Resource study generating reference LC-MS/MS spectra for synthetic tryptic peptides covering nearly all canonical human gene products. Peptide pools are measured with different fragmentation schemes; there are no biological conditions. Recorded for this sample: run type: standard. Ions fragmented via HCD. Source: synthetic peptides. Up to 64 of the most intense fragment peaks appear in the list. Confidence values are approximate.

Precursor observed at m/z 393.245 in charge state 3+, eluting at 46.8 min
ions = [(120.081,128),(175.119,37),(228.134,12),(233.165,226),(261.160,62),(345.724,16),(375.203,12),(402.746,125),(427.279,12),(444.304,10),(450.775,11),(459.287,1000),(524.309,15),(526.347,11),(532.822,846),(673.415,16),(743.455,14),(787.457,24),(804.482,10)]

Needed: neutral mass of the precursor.
1176.713 Da [(m/z − 1.00728) × 3].

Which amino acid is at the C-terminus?
Arginine, written R.

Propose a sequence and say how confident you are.
LFINFVLRR [0.99]

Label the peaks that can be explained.
y1 = 175.119, y3 = 444.304, y5++ = 345.724, y6 = 804.482, y6++ = 402.746, y7++ = 459.287, y8++ = 532.822, b2 = 261.160, y3-NH3 = 427.279, y4-NH3 = 526.347, y5-NH3 = 673.415, y6-NH3 = 787.457, y7-NH3++ = 450.775, y8-NH3++ = 524.309, a2 = 233.165, internal IN = 228.134, internal FIN = 375.203, imm(F) = 120.081